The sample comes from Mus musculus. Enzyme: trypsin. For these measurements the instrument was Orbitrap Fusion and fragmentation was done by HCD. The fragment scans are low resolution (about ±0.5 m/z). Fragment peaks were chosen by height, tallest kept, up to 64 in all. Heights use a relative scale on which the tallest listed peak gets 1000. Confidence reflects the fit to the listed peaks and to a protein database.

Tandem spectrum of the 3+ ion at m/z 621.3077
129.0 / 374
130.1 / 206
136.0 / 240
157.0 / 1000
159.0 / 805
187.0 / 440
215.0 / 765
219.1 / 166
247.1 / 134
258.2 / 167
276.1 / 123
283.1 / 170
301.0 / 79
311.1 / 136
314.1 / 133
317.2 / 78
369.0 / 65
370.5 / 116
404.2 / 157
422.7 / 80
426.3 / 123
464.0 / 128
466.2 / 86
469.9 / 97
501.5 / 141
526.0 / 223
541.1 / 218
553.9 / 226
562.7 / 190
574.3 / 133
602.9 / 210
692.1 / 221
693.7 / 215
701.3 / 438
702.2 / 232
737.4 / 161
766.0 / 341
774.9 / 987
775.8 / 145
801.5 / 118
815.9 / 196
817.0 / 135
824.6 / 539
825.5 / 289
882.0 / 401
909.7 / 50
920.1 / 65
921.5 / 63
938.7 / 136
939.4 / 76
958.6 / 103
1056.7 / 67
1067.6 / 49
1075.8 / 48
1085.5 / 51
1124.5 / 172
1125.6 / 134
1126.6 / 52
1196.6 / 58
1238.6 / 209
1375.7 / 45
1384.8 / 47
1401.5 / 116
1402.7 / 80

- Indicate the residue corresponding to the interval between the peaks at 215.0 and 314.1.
  For a gap of 99.1, the match is valine (V), with residue mass 99.1.

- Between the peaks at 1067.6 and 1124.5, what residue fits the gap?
  A difference of 56.9 is observed; it matches glycine (G), residue mass 57.0.

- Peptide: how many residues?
  Residues: 16.

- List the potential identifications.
  VDVFYNGENSPVHKEK
Confidence: 0.99

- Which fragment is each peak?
  y1-H2O (129.0), immonium Y (136.0), a2 (187.0), b2 (215.0), y2-H2O (258.2), y2 (276.1), b3 (314.1), y3 (404.2), y8++ (469.9), y10-H2O++ (553.9), y10++ (562.7), b11-H2O++ (602.9), y12++ (701.3), y6 (737.4), y13-H2O++ (766.0), y13++ (774.9), y14++ or y7 (824.6), y15++ (882.0), y8-NH3 (921.5), y9 (1067.6), y10 (1124.5), y10 isotope (1125.6), y11 (1238.6), y12 (1401.5), y12 isotope (1402.7)

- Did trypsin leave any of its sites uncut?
  1 skipped, after K14.

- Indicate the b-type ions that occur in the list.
  b2 and b3.

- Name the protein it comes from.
  Mitochondrial translation release factor in rescue (Mtrfr, Q80VP5), residues 119 to 134.